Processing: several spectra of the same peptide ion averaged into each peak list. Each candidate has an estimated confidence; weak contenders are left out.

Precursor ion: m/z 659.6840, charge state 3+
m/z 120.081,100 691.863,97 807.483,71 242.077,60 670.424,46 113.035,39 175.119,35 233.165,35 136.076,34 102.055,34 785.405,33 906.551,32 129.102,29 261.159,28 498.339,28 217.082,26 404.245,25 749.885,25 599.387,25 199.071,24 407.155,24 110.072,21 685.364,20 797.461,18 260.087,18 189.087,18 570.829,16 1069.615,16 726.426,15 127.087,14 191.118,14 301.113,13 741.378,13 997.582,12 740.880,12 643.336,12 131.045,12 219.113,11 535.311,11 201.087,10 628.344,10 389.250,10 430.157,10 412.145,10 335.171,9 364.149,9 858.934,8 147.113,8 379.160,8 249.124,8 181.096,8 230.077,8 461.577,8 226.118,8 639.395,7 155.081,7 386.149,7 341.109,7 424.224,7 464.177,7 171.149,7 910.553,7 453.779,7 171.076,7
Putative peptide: LFYK(carb)PGAC(cam)SLASHITLR
Probability correct: 98%
Alternatives: n/a
Modified residues: carbamylation on K4 and carbamidomethylation on C8 | Molecular formula: C89H141N25O24S | Theoretical neutral mass: 1976.0302 Da | Share of listed intensity explained: 35% | Residues the ladder does not order: L1-F2, G6-C8, H13-I14, T15-L16
Peak labels: 175.119 y_1, 389.250 y_3, 639.395 y_5, 726.426 y_6, 797.461 y_7, 910.553 y_8, 997.582 y_9, 643.336 y_12(2+), 691.863 y_13(2+), 858.934 y_15(2+), 261.159 b_2, 424.224 b_3, 233.165 a_2, 226.118 internal PGA, 386.149 internal PGAC(cam), 110.072 immonium H, 120.081 immonium F, 136.076 immonium Y

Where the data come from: The specimen is from Escherichia coli. Fragmentation = HCD.